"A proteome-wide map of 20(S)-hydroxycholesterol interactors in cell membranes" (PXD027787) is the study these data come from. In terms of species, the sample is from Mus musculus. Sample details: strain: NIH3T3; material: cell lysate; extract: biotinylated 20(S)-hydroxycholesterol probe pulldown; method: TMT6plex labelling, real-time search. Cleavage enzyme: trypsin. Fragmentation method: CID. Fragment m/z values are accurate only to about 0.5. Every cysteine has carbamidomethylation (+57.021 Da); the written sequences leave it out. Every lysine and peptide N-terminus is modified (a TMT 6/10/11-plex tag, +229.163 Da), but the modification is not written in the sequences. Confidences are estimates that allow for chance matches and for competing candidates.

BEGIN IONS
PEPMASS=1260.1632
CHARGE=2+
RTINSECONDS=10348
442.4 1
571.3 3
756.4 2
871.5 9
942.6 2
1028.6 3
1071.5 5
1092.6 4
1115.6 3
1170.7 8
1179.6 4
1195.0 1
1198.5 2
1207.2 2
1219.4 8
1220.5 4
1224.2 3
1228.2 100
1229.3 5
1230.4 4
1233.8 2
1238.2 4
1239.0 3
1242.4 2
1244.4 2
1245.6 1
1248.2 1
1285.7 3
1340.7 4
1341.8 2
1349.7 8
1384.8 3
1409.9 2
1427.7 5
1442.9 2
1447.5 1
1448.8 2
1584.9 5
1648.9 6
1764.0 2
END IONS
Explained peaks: 442.4: b2, 571.3: b3, 756.4: b5, 871.5: b6, 942.6: b7, 1071.5: b8, 1092.6: y8, 1170.7: b9, 1179.6: y9, 1340.7: b11, 1341.8: b11 13C, 1349.7: y11, 1409.9: b12-H2O, 1427.7: b12, 1448.8: y12, 1648.9: y14
Suggested sequence: IVEGQDAEVGLSPWQVM(+15.99)LFR (90%)
Molecular formula: C111[13C]4H180N27[15N]O33S | Theoretical neutral mass: 2518.3093 Da | Mass error: +1.0 ppm | Backbone bonds with an ion: 9 of 19 | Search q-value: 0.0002 | Species: Bos taurus | Residues the ladder does not order: I1-V2, G4-Q5, G10-L11, P13-R20